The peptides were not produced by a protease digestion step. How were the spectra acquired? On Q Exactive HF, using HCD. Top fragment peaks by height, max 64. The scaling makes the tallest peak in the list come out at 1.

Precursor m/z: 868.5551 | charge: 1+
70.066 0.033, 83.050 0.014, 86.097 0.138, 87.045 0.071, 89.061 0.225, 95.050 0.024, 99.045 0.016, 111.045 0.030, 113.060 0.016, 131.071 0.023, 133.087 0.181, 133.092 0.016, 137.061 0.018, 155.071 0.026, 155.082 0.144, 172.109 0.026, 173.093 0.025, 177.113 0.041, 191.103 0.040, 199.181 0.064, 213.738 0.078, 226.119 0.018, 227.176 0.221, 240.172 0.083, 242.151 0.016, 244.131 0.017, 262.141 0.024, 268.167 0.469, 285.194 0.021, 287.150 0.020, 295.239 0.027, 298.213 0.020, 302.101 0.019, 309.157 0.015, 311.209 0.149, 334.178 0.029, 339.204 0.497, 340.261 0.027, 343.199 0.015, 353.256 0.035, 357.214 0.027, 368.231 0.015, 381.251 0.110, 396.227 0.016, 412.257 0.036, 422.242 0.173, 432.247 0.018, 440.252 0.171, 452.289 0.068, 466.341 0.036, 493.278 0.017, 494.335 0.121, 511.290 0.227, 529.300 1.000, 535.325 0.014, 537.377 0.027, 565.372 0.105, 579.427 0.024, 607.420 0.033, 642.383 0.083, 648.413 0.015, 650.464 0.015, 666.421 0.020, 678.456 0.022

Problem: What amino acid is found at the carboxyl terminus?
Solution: Alanine, symbol A.

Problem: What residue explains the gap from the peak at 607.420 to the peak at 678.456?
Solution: The gap equals 71.036 and corresponds to alanine (A), which has a residue mass of 71.037.

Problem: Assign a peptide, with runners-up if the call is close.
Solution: LLIPGLATA (secure, 99%)

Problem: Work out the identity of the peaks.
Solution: y_6 529.300; int(PGLA) 339.204; int(IPG) 268.167; y_6-H2O 511.290; b_2 227.176; int(PGLAT) 440.252; imm L/I 86.097; b_5 494.335; int(LIPG) 381.251; y_7 642.383; a_2 199.181; y_2 191.103; a_5 466.341; b_6 607.420; imm P 70.066; b_3 340.261; y_4-H2O 357.214; y_2-H2O 173.093; y_3 262.141; a_6 579.427; b_7 678.456; y_5 432.247; y_3-H2O 244.131; int(GLA) 242.151; int(GLAT) 343.199; a_7 650.464

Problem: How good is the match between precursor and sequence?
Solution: m/z (calc) = 868.5502; error = +5.6 ppm.

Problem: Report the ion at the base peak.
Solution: m/z 529.300 is y_6: the last 6 residues (PGLATA), charge 1+.

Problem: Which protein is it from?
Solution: NADH dehydrogenase [ubiquinone] 1 alpha subcomplex subunit 1 (NDUFA1, O15239), residues 16 to 24.